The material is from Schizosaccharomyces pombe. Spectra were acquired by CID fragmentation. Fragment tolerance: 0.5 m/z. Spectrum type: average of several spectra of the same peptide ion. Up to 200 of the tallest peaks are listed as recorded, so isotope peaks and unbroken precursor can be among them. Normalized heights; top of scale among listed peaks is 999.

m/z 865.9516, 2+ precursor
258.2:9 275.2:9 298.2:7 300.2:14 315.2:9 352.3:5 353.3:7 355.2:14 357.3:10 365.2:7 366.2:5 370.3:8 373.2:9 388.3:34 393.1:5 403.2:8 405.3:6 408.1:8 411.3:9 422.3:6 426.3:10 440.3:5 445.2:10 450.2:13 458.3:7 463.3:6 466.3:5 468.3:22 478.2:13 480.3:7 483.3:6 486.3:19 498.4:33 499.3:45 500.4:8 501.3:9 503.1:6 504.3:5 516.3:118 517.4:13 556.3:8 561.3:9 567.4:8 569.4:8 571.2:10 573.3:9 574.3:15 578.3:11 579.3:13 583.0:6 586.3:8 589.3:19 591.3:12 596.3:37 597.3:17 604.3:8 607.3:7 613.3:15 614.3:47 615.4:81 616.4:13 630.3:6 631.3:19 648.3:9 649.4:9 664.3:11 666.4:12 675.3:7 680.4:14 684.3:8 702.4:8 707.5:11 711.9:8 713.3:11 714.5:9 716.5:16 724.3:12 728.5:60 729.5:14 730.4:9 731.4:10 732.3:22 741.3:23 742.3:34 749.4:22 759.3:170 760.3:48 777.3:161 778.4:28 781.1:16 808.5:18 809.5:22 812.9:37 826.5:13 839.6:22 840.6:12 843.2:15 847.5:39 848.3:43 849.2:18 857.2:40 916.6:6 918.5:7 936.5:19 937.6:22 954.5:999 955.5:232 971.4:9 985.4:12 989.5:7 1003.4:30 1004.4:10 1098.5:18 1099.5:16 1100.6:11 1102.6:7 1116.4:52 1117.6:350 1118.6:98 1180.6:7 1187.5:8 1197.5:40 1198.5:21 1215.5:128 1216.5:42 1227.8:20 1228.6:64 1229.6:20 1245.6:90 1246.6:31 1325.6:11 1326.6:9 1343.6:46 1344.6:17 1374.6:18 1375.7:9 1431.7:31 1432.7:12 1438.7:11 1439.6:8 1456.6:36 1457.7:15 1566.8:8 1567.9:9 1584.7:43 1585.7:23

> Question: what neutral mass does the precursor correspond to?
Applying (m/z − 1.00728) × 2 yields 1729.889 Da.

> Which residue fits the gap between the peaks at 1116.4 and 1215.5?
The gap comes to 99.1. The residue that fits is valine (V), residue mass 99.1.

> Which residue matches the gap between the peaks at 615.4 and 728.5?
Gap of 113.1 observed, consistent with residue mass 113.1 for leucine or isoleucine (L/I).

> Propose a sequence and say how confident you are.
LGEGEQYPELVQLQK
Assignment confidence: 0.99

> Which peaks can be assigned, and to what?
388.3 -> y3 | 516.3 -> y4 | 615.4 -> y5 | 728.5 -> y6 | 954.5 -> y8 | 1117.6 -> y9 | 1245.6 -> y10 | 1431.7 -> y12 | 809.5 -> y14++ | 614.3 -> b6 | 777.3 -> b7 | 1003.4 -> b9 | 1116.4 -> b10 | 1215.5 -> b11 | 1343.6 -> b12 | 1456.6 -> b13 | 1584.7 -> b14 | 498.4 -> y4-H2O | 499.3 -> y4-NH3 | 839.6 -> y7-H2O | 937.6 -> y8-NH3 | 1228.6 -> y10-NH3 | 468.3 -> b5-H2O | 596.3 -> b6-H2O | 759.3 -> b7-H2O | 1197.5 -> b11-H2O | 749.4 -> a7 | 500.4 -> y4-NH3 isotope | 517.4 -> y4 isotope | 616.4 -> y5 isotope | 729.5 -> y6 isotope | 778.4 -> b7 isotope | 840.6 -> y7-H2O isotope | 955.5 -> y8 isotope | 1004.4 -> b9 isotope | 1118.6 -> y9 isotope | 1216.5 -> b11 isotope | 1229.6 -> y10-NH3 isotope | 1246.6 -> y10 isotope | 1344.6 -> b12 isotope | 1432.7 -> y12 isotope | 1457.7 -> b13 isotope | 1585.7 -> b14 isotope

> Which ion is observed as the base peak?
The ion at m/z 954.5 is y8, corresponding to the last 8 residues (PELVQLQK), charge 1+.

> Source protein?
Probable serine hydroxymethyltransferase, cytosolic (SPAC24C9.12c, O13972), residues 438 to 452.

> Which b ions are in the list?
b6, b7, b9, b10, b11, b12, b13 and b14.